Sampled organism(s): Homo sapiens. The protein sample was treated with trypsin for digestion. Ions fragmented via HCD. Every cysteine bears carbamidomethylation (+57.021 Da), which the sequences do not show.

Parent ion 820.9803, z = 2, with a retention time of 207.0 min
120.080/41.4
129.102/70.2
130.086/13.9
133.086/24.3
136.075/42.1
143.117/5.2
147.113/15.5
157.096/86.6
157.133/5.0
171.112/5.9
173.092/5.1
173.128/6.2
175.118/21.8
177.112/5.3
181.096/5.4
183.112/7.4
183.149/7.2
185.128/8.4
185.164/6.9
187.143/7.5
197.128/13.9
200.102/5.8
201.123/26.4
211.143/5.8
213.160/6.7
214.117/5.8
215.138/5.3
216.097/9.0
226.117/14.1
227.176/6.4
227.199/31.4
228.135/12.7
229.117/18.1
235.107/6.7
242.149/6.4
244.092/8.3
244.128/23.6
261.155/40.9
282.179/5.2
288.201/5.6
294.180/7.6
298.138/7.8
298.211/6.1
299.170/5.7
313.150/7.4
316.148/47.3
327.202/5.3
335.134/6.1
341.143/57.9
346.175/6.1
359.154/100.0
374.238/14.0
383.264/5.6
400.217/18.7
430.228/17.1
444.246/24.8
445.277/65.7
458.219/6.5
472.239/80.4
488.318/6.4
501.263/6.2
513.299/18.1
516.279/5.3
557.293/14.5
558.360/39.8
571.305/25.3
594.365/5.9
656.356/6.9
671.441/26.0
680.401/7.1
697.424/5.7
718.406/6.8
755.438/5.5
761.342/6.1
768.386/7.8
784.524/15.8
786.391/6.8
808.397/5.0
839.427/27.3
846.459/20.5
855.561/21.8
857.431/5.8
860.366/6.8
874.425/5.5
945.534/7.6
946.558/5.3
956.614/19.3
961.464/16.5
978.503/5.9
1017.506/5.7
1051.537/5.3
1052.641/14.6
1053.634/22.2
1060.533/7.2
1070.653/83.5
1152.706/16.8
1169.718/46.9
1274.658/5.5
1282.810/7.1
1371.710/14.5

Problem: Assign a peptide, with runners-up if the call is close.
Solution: [Carbamyl]-LSDLVNTAILIALNK
Reliability: confident, 99%

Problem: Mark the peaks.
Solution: 129.10 (a1), 130.09 (y1-NH3), 147.11 (y1), 157.10 (b1), 157.13 (int(AI-CO)), 173.09 (int(TA)), 185.13 (int(AI)), 185.16 (int(LV-CO)), 201.12 (int(DL-CO)), 213.16 (int(LV)), 214.12 (int(VN)), 216.10 (int(NT)), 226.12 (b2-H2O), 227.18 (int(IL)), 228.14 (int(LN)), 229.12 (int(DL)), 244.13 (b2), 261.16 (y2), 298.14 (int(SDL-H2O)), 298.21 (int(AIL)), 299.17 (int(ALN)), 316.15 (int(SDL)), 327.20 (int(LVN)), 341.14 (b3-H2O), 359.15 (b3), 374.24 (y3), 400.22 (int(NTAI)), 444.25 (a4), 445.28 (y4), 472.24 (b4), 558.36 (y5), 571.31 (b5), 671.44 (y6), 768.39 (b7-H2O), 784.52 (y7), 786.39 (b7), 839.43 (b8-H2O), 855.56 (y8), 857.43 (b8), 956.61 (y9), 1052.64 (y10-H2O), 1053.63 (y10-NH3), 1070.65 (y10), 1152.71 (y11-NH3), 1169.72 (y11), 1282.81 (y12)

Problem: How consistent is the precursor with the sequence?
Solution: m/z calculated: 820.9827. Resulting error: -2.9 ppm.

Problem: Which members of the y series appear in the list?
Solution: y1, y2, y3, y4, y5, y6, y7, y8, y9, y10, y11 and y12.